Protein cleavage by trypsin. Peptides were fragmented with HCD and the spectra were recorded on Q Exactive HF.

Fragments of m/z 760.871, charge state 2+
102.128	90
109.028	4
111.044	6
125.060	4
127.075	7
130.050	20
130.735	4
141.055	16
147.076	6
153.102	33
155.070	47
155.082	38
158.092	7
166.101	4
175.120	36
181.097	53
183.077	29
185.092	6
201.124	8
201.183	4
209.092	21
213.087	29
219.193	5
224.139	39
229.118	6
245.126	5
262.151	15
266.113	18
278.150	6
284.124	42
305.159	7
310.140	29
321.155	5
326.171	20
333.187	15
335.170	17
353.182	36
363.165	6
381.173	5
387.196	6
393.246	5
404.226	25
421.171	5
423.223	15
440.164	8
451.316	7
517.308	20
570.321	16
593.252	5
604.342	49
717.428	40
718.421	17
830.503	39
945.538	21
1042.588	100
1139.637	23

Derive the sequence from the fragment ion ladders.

The precursor ion (m/z 760.871, charge 2+) has a neutral mass of 1519.727 Da.

y ions, from the C-terminus, starting at water plus a proton (19.018):
y1 175.120: +156.102 = R
y2 262.151: +87.031 = S
y3 333.187: +71.036 = A
y4 404.226: +71.039 = A
y5 517.308: +113.082 = L/I
y6 604.342: +87.034 = S
y7 717.428: +113.086 = L/I
y8 830.503: +113.075 = L/I
y9 945.538: +115.035 = D
y10 1042.588: +97.050 = P
y11 1139.637: +97.049 = P
MH+ exceeds the last y ion by 381.10, corresponding to residues left unassigned

Sequence with mass gaps: [gap 381.10]PPDLLSLAASR. L is written for L/I.

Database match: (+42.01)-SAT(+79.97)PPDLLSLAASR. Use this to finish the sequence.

381.10: (+42.01)-SAT(+79.97), 381.094 by calculation
Its calculated mass is 1519.728 Da, and the precursor gives 1519.727.

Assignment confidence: 95%
Runners-up: (+42.01)-S(+79.97)ATPPDLLSLAASR (5%)
Explained peaks (top candidate):
mz,ion
130.050,b1
158.092,y1-17
175.120,y1
183.077,b2-18
185.092,internal PD-28
201.124,internal LS
213.087,internal PD
229.118,internal DL
245.126,y2-17
262.151,y2
284.124,b3-98
310.140,internal PPD
326.171,internal PDL
333.187,y3
381.173,b4-98
387.196,y4-17
404.226,y4
423.223,internal PPDL
517.308,y5
570.321,y11^2+
593.252,b6-98
604.342,y6
717.428,y7
830.503,y8
945.538,y9
1042.588,y10
1139.637,y11